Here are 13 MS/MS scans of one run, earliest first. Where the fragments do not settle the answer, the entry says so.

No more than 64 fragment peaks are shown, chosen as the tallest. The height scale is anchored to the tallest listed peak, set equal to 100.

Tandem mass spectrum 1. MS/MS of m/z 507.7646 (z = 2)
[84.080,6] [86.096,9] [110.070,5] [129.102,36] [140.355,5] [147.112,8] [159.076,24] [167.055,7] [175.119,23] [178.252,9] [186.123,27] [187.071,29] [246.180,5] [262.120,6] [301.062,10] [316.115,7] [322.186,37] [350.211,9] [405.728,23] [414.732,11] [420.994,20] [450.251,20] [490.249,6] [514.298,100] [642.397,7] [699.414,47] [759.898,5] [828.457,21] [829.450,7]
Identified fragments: 514.298 = y4, 699.414 = y6, 187.071 = b2, 186.123 = int. GK, 159.076 = a2, 405.728 = y7-H2O++, 175.119 = y1, 828.457 = y7, 450.251 = y8++, 414.732 = y7++, 350.211 = y6++, 86.096 = imm(L/I), 316.115 = b3, 642.397 = y5, 84.080 = imm(K-NH3)
Possible peptides:
#1 DAEGKPLER - high
Monoisotopic mass: 1013.5142 Da; Precursor error: +0.5 ppm; Measured neutral mass: 1013.515 Da; Stretches of unproven order: P6-E8

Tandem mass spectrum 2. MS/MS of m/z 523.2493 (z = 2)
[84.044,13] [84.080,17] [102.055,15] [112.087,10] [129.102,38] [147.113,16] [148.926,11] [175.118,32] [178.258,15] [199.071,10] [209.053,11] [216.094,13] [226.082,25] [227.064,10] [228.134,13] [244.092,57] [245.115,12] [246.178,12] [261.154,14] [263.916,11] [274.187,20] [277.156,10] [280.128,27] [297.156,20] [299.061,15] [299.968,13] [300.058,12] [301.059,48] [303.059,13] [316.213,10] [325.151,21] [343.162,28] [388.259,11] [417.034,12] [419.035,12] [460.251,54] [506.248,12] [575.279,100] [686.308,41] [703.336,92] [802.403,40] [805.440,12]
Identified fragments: 575.279 = y5, 703.336 = y6, 244.092 = b2, 460.251 = y4, 686.308 = y6-NH3, 802.403 = y7, 175.118 = y1, 343.162 = b3, 226.082 = b2-H2O, 325.151 = b3-H2O, 274.187 = y2, 102.055 = a1, 84.044 = imm(E-H2O), 216.094 = a2, 228.134 = int. VQ, 227.064 = b2-NH3, 112.087 = imm(R-NH3)
Possible peptides:
#1 ENVQN[+0.9840]GEVR - high
Monoisotopic mass: 1044.4836 Da; Precursor error: +0.4 ppm; Measured neutral mass: 1044.484 Da; Stretches of unproven order: E1-N2, G6-E7

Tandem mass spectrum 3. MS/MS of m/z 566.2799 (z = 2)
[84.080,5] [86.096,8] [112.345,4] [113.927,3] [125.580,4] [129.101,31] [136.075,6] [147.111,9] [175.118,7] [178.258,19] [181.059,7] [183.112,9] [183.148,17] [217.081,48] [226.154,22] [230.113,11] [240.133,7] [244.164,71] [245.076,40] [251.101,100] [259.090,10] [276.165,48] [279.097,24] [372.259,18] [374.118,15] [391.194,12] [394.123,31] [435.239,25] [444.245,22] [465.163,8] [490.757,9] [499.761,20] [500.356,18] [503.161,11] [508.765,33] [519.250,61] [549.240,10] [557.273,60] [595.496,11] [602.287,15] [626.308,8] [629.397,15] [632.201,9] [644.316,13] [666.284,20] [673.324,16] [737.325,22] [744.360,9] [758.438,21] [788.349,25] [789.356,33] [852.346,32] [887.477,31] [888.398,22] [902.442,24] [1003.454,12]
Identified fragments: 244.164 = y2, 557.273 = precursor-H2O++, 217.081 = a2, 245.076 = b2, 508.765 = y8++, 129.101 = y1-H2O, 887.477 = y7, 435.239 = y7-H2O++, 226.154 = y2-H2O, 444.245 = y7++, 888.398 = b7, 758.438 = y6, 499.761 = y8-H2O++, 500.356 = y4, 372.259 = y3, 629.397 = y5, 374.118 = b3, 503.161 = b4, 259.090 = int. EE, 632.201 = b5, 147.111 = y1, 84.080 = imm(K-NH3)
Possible peptides:
#1 DEEEEKKPK - high
Monoisotopic mass: 1130.5455 Da; Precursor error: -0.3 ppm; Measured neutral mass: 1130.545 Da; Stretches of unproven order: none

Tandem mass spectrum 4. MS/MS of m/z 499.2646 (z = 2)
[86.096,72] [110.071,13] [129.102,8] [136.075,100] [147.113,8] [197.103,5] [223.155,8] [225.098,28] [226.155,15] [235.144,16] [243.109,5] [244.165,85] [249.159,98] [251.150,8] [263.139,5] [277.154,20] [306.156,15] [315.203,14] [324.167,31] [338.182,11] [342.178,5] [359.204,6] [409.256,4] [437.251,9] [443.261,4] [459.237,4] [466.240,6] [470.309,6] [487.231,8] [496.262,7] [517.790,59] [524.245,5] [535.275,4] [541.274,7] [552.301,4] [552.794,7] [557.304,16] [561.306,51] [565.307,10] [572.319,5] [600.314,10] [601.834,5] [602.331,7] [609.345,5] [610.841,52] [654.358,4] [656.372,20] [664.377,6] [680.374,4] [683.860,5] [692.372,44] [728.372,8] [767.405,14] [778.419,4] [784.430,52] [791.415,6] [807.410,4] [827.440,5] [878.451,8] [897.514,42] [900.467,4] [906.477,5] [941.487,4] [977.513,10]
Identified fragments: 136.075 = imm(Y), 86.096 = imm(L/I), 110.071 = imm(H), 496.262 = y4, 359.204 = y3, 609.345 = y5, 342.178 = y3-NH3, 900.467 = y8
Possible peptides:
#1 PGYALHPSR - medium
Measured neutral mass: 996.515 Da

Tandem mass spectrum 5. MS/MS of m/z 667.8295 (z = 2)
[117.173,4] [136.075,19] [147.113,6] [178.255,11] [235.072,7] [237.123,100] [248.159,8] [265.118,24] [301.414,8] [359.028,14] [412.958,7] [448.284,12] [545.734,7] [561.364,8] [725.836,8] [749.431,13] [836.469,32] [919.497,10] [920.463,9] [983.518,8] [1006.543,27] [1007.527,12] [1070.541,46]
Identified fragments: 237.123 = a2, 1070.541 = y10, 836.469 = y8, 1006.543 = y10-CH4SO, 265.118 = b2, 136.075 = imm(Y), 749.431 = y7, 448.284 = y4, 248.159 = y2, 983.518 = y9, 561.364 = y5, 147.113 = y1
Possible peptides:
#1 TYSM[+15.9949]SSTLSLTK - high
Monoisotopic mass: 1333.6435 Da; Precursor error: +0.7 ppm; Measured neutral mass: 1333.644 Da; Stretches of unproven order: T1-Y2, S6-T7, S9-L10

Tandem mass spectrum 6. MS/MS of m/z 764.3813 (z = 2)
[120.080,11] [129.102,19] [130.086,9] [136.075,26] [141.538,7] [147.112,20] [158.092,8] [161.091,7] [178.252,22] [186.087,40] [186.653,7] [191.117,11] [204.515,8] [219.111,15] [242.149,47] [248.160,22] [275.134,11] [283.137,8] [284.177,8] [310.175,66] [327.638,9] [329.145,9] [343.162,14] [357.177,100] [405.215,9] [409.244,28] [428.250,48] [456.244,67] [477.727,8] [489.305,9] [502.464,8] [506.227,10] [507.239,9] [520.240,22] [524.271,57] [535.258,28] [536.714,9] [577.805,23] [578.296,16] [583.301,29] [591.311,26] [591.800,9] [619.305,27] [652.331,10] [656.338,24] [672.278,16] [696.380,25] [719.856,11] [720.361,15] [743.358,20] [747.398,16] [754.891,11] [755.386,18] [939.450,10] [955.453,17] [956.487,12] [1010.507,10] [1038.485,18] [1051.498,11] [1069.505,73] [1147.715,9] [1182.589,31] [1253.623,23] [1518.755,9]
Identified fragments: 1069.505 = b11, 242.149 = int. GLA, 1182.589 = b12, 583.301 = b5, 535.258 = b11++, 696.380 = b6, 1253.623 = b13, 755.386 = precursor-H2O++, 955.453 = b9, 219.111 = b2, 720.361 = b15++ isotope, 343.162 = int. DGGL, 191.117 = a2, 275.134 = y3, 1051.498 = b11-H2O, 120.080 = imm(F), 719.856 = b15++, 329.145 = y4-NH3, 591.800 = b12++, 161.091 = y2
Possible peptides:
#1 FAVQHISGDGGLANAA - high
Monoisotopic mass: 1526.7478 Da; Precursor error: +0.2 ppm; Measured neutral mass: 1526.748 Da; Stretches of unproven order: F1-A2, V3-H5, S7-D9

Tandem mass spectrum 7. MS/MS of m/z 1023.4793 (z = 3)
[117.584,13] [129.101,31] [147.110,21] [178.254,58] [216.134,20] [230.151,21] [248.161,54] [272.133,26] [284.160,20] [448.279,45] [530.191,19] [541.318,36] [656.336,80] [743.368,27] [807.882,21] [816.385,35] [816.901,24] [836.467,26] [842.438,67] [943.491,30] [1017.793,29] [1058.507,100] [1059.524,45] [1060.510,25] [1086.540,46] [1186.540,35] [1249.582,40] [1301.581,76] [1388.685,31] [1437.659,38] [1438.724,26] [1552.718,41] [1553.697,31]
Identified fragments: 1058.507 = b10, 656.336 = b6, 1301.581 = b12, 842.438 = b8, 248.161 = y2, 1086.540 = y10, 448.279 = y4, 1552.718 = y14, 1249.582 = y11, 1437.659 = y13, 541.318 = b5, 816.385 = b15++, 129.101 = y1-H2O, 943.491 = b9, 1017.793 = precursor-NH3+++, 743.368 = b7, 272.133 = b2, 836.467 = y8, 147.110 = y1, 230.151 = y2-H2O, 216.134 = int. SK
Possible peptides:
#1 RDGVLDSVTDQDSKDSTYSM[+31.9898]SSTLSLTK - fairly high
Monoisotopic mass: 3067.4139 Da; Precursor error: +0.7 ppm; Measured neutral mass: 3067.416 Da; Stretches of unproven order: R1-D2, G3-L5, Q11-D12, S13-K14, S16-T17, S19-M20, S21-L24, S25-L26

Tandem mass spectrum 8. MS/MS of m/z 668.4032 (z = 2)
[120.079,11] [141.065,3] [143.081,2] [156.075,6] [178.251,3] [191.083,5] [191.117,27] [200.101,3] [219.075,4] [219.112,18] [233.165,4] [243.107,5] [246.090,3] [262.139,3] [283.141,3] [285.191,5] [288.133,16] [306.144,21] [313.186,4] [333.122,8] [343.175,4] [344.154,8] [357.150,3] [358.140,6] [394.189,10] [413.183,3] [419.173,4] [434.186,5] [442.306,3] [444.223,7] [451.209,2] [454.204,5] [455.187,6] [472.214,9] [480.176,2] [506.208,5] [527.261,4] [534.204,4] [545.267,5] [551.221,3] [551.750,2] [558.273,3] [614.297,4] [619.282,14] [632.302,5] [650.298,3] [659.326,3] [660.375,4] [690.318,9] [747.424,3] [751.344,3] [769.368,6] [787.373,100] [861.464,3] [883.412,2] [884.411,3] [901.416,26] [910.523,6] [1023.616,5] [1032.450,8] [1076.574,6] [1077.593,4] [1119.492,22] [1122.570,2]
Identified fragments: 910.523 = y9, 1023.616 = y10, 285.191 = a4, 313.186 = b4, 200.101 = b3, 442.306 = y4, 143.081 = b2
Possible peptides:
#1 AAGLIGDAPKPVVK - low
Measured neutral mass: 1334.792 Da

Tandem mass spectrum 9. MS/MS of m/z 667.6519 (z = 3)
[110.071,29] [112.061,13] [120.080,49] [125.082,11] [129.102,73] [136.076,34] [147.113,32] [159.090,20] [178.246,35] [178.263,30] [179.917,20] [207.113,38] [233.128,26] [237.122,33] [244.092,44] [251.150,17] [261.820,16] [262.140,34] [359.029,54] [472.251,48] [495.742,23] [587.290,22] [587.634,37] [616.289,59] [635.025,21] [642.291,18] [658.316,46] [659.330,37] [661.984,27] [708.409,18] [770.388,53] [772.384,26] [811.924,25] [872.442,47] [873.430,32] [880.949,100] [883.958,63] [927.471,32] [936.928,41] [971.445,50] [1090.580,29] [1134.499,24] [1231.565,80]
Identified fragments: 1231.565 = y10, 129.102 = y1-H2O, 616.289 = y10++, 770.388 = b6, 971.445 = y8, 120.080 = imm(F), 936.928 = y15++, 262.140 = y2, 136.076 = imm(Y), 147.113 = y1, 110.071 = imm(H), 661.984 = precursor-NH3+++, 1134.499 = y9, 159.090 = imm(W)
Possible peptides:
#1 KFEDIHPYSVSYSWDK - fairly high
Monoisotopic mass: 1999.9316 Da; Precursor error: +1.1 ppm; Measured neutral mass: 1999.934 Da; Stretches of unproven order: F2-H6, S9-W14

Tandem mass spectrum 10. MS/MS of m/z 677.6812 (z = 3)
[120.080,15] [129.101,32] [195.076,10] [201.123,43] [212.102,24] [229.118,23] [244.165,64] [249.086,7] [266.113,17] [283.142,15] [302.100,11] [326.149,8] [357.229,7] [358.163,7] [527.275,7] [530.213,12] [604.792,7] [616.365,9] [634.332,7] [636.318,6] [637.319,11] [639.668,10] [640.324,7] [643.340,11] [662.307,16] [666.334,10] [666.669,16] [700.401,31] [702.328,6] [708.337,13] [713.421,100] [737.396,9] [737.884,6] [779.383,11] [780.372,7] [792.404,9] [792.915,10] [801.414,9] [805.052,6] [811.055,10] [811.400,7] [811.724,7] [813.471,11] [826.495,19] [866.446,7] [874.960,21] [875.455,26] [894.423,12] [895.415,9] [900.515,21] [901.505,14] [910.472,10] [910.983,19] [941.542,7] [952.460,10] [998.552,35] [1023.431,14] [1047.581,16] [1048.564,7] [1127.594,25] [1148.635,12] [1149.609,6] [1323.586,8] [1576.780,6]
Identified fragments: 244.165 = y2, 129.101 = y1-H2O, 700.401 = y7, 875.455 = y16++ isotope, 212.102 = b2, 900.515 = y9, 874.960 = y16++, 266.113 = b3-NH3, 1047.581 = y10, 120.080 = imm(F), 283.142 = b3, 894.423 = b17++, 1148.635 = y11, 643.340 = y12++, 813.471 = y8, 910.472 = y17++, 639.668 = y18+++, 792.915 = y15-NH3++, 195.076 = b2-NH3, 666.334 = b12++, 792.404 = y15-H2O++, 801.414 = y15++, 737.396 = y14++, 326.149 = int. TSH, 866.446 = y16-NH3++, 634.332 = y12-H2O++
Possible peptides:
#1 NPAFQTSHTFSIGSQALPK - high
Monoisotopic mass: 2030.0221 Da; Precursor error: -0.2 ppm; Measured neutral mass: 2030.022 Da; Stretches of unproven order: T6-S7, G13-L17, P18-K19

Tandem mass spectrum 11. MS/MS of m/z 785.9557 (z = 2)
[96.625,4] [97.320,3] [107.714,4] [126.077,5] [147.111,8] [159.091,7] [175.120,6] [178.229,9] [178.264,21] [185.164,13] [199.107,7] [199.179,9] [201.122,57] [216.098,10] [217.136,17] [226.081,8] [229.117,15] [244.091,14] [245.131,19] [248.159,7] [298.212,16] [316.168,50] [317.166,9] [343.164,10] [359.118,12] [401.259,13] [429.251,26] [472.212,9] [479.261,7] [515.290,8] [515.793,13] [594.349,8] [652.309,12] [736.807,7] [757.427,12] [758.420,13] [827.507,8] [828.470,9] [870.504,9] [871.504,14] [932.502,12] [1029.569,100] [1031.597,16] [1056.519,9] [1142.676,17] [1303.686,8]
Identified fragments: 1029.569 = y10, 316.168 = b3, 429.251 = b4, 245.131 = b2, 217.136 = a2, 298.212 = int. IAI, 401.259 = a4, 932.502 = y9, 147.111 = y1, 515.290 = y10++, 479.261 = int. PPANV
Possible peptides:
#1 MIAILPPANVASFVK - fairly high
Monoisotopic mass: 1569.8953 Da; Precursor error: +1.0 ppm; Measured neutral mass: 1569.897 Da; Stretches of unproven order: M1-I2, P7-V14

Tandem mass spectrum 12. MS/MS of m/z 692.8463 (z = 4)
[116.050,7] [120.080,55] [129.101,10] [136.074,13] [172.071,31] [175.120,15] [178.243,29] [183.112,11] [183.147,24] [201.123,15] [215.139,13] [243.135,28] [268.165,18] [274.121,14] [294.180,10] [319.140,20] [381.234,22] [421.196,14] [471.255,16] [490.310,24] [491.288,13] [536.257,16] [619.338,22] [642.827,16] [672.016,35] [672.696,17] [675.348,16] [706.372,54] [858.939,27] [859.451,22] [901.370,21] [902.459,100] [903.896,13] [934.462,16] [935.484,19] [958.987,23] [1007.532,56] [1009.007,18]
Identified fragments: 902.459 = y15++, 1007.532 = y17++, 120.080 = imm(F), 672.016 = y17+++, 172.071 = b2, 858.939 = y14++, 958.987 = y16++, 319.140 = b3, 642.827 = y10++, 175.120 = y1, 201.123 = int. IS, 136.074 = imm(Y), 183.112 = int. IS-H2O
Possible peptides:
#1 GNFFSSNPISSFVVDTYKQLHSHR via the M+1 peak - fairly high
Monoisotopic mass: 2766.3514 Da; Measured neutral mass: 2767.356 Da (M+1 peak); Stretches of unproven order: G1-N2, F4-N7, S11-V14, D15-H23

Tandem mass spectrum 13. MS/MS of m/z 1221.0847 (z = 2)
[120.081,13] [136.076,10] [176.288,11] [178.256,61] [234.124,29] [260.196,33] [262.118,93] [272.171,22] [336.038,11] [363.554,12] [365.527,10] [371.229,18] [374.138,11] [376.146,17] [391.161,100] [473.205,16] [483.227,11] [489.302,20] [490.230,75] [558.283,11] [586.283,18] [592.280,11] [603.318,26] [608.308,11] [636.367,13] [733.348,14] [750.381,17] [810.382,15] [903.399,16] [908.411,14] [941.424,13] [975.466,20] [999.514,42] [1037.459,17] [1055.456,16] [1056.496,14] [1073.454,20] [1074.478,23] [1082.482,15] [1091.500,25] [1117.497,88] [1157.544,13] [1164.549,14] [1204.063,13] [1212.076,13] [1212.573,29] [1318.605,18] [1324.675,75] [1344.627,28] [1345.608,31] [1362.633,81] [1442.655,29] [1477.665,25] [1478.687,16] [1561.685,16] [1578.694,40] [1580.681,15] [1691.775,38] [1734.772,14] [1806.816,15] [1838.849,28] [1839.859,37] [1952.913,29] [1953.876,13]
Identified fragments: 391.161 = b3, 262.118 = b2, 1117.497 = b9, 1324.675 = y11, 490.230 = b4, 999.514 = y8, 1578.694 = y13, 1691.775 = y14, 1839.859 = y15 isotope, 260.196 = y2, 1212.573 = precursor-NH3++, 234.124 = a2, 1442.655 = b12, 1838.849 = y15, 603.318 = b5, 1477.665 = y12, 489.302 = y4, 586.283 = b5-NH3, 371.229 = y3-NH3, 750.381 = b6, 1561.685 = y13-NH3, 473.205 = b4-NH3, 733.348 = b6-NH3, 1734.772 = b14, 120.081 = imm(F), 1212.076 = precursor-H2O++, 636.367 = y5, 374.138 = b3-NH3, 483.227 = int. YAFT, 136.076 = imm(Y)
Possible peptides:
#1 NFEVLFLTDPIDEYAFTQLK + a calcium ion in place of two protons (+37.947 Da) (site open) - fairly high
Measured neutral mass: 2440.155 Da

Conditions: Sample details: organism: Saccharomyces cerevisiae. Proteolysis: trypsin. MS2 fragmentation method: HCD.